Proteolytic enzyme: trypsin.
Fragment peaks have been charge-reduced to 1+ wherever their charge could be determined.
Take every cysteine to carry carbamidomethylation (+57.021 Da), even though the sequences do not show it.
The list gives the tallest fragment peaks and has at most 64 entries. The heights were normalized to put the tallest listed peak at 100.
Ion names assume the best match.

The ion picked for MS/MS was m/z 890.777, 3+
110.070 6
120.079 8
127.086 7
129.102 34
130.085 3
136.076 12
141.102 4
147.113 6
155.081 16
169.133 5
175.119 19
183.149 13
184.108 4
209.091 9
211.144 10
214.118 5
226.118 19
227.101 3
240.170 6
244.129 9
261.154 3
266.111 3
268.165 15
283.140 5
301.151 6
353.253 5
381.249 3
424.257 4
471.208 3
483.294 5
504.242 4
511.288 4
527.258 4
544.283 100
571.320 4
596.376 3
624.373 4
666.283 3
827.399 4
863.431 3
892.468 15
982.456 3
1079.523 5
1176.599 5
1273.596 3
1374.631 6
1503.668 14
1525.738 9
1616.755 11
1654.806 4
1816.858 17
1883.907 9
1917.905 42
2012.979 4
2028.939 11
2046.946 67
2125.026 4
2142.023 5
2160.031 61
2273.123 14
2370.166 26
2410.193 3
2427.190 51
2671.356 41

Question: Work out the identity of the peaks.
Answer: y1 = 175.119 | y5 = 544.283 | y9 = 1079.523 | y13 = 1525.738 | y14²⁺ = 827.399 | y15 = 1816.858 | y16 = 1917.905 | y17 = 2046.946 | y18 = 2160.031 | y19 = 2273.123 | y20 = 2370.166 | y21 = 2427.190 | b2 = 244.129 | b3 = 301.151 | b5 = 511.288 | b6 = 624.373 | y5-NH3 = 527.258 | y17-H2O = 2028.939 | y18-H2O = 2142.023 | b2-H2O = 226.118 | b2-NH3 = 227.101 | b3-H2O = 283.140 | a5 = 483.294 | a6 = 596.376 | GP-CO internal = 127.086 | GP internal = 155.081 | PI-CO internal = 183.149 | PI internal = 211.144 | GPI internal = 268.165 | GPII internal = 381.249 | F immonium = 120.079 | Y immonium = 136.076

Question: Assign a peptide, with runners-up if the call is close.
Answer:
1. DKGPIIETYQGFIETYRDPSGQR | 99%

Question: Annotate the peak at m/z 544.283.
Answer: Identity of m/z 544.283: y5 - the last 5 residues (PSGQR), charge 1+.

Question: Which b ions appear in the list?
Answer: b2, b3, b5 and b6.

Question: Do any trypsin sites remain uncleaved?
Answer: 2 skipped, after K2 and R17.